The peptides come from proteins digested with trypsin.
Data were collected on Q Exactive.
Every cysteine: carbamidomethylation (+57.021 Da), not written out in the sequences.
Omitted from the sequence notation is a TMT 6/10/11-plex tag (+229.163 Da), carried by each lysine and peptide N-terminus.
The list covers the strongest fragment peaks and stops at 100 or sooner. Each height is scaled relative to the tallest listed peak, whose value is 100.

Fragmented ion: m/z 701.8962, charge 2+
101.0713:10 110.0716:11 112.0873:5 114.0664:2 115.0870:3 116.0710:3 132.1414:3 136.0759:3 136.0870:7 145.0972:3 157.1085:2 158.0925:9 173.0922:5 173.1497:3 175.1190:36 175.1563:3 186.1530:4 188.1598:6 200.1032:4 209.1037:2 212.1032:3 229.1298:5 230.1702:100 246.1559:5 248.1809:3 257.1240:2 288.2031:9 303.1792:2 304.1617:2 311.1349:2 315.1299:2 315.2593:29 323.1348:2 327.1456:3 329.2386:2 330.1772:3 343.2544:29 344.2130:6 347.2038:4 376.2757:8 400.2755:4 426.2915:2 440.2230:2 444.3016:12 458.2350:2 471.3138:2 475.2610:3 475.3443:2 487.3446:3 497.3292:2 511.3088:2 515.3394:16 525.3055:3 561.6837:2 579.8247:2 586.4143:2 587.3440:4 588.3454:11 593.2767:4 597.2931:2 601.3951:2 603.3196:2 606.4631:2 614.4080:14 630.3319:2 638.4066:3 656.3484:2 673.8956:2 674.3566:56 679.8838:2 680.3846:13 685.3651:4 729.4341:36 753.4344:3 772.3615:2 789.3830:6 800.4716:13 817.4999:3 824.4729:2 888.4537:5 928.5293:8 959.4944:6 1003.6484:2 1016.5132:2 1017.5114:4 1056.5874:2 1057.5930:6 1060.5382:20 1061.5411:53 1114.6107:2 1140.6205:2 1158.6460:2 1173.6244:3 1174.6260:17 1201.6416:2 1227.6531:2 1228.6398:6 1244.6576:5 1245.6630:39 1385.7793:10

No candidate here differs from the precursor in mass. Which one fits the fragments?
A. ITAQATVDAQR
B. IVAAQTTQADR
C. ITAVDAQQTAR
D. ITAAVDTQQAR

C.

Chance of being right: 0.99
Explained peaks: 175.1190: y1, 246.1559: y2, 347.2038: y3, 475.2610: y4, 603.3196: y5, 674.3566: y6, 789.3830: y7, 888.4537: y8, 959.4944: y9, 1060.5382: y10, 343.2544: b1, 444.3016: b2, 515.3394: b3, 614.4080: b4, 729.4341: b5, 800.4716: b6, 928.5293: b7, 1056.5874: b8, 157.1085: y1-H2O, 158.0925: y1-NH3, 229.1298: y2-NH3, 330.1772: y3-NH3, 458.2350: y4-NH3, 656.3484: y6-H2O, 772.3615: y7-NH3, 426.2915: b2-H2O, 497.3292: b3-H2O, 315.2593: a1, 487.3446: a3, 586.4143: a4, 145.0972: internal TA-CO, 173.0922: internal TA, 200.1032: internal AQ, 257.1240: internal QQ, 315.1299: internal DAQ, 101.0713: imm Q, 112.0873: imm R-NH3, 230.1702: cleaved tag